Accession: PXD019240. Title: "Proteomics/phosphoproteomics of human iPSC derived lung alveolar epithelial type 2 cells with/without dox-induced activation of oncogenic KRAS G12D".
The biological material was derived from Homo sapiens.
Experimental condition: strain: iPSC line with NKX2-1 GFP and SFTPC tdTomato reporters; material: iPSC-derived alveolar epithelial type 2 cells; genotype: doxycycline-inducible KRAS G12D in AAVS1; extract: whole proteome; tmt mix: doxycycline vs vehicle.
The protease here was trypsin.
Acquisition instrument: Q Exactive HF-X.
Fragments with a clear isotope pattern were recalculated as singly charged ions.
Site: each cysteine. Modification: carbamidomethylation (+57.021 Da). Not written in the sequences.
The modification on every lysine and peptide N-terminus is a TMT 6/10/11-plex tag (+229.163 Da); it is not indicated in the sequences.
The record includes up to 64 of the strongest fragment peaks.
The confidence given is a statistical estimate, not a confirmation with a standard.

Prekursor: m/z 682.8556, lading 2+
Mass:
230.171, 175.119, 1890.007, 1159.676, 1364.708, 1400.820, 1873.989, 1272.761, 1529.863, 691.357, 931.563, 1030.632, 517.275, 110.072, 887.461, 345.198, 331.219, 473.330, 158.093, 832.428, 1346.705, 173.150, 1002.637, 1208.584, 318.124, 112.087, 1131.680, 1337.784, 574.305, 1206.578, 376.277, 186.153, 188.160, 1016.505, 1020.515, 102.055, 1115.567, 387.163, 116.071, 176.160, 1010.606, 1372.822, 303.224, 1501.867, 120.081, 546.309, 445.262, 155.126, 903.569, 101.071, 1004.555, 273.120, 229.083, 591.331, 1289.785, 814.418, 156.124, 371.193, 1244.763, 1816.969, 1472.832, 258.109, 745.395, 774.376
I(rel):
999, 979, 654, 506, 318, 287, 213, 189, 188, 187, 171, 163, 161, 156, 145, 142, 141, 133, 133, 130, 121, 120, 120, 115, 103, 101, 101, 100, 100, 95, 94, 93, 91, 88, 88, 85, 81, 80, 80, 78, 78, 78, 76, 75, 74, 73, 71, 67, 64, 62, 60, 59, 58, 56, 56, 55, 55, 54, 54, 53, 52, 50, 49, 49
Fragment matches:
y1 175.12
y6 691.36
y9 1020.52
b1 345.20
b5 745.40
b6 832.43
y1-NH3 158.09
y2-NH3 318.12
b6-H2O 814.42
precursor 1364.71
imm R-NH3 112.09
cleaved tag 230.17
Best candidate: DLTDASVVCR
Assignment confidence: secure
Could also be: n/a
Elemental formula: C53[13C]4H98N15[15N]O20S
Calculated monoisotopic mass: 1363.6969 Da
Precursor error: -0.2 ppm
Share of listed intensity explained: 35%
Cleavages seen: 5 of 9
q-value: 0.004
Protein's organism: Homo sapiens
Precursor neutral mass: 1363.697 Da
Specificity: one end was not made by the enzyme